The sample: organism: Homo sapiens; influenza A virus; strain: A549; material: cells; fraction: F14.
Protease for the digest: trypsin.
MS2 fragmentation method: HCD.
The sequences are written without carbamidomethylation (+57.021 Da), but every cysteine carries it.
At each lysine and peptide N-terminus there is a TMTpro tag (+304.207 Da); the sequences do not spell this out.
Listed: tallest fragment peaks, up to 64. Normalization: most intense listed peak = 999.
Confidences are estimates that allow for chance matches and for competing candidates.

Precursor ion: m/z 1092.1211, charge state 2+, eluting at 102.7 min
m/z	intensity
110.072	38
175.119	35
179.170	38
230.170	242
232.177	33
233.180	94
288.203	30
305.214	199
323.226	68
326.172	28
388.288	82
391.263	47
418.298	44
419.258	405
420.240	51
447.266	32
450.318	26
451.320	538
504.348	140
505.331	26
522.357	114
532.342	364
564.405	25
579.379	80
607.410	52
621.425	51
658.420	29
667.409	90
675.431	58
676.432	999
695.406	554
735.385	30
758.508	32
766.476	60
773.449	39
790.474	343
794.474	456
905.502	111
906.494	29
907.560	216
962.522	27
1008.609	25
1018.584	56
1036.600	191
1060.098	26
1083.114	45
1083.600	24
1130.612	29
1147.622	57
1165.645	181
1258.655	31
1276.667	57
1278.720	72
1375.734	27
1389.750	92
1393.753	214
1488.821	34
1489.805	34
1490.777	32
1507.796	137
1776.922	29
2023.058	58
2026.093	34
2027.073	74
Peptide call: NIYVLQ[Deamidated]ELDNPGAK - 99%
Modifications: deamidation on Q6 | Elemental formula: C86[13C]14H161N19[15N]4O30 | Theoretical neutral mass: 2182.2131 Da | Share of listed intensity explained: 81% | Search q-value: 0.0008 | Taxon: Homo sapiens | Precursor neutral mass: 2182.228 Da
Peak assignments:
305.21	intact tag
391.26	a1
419.26	b1
451.32	y1
504.35	a2
505.33	y2-NH3
522.36	y2
532.34	b2
579.38	y3
658.42	y4-H2O
667.41	a3
676.43	y4
695.41	b3
766.48	a4
773.45	y5-NH3
790.47	y5
794.47	b4
905.50	y6
907.56	b5
1008.61	a6
1018.58	y7
1036.60	b6
1083.11	parent-H2O(2+)
1083.60	parent-NH3(2+)
1147.62	y8
1165.65	b7
1258.66	y9-H2O
1276.67	y9
1278.72	b8
1375.73	b9-H2O
1389.75	y10
1393.75	b9
1488.82	y11
1490.78	b10-NH3
1507.80	b10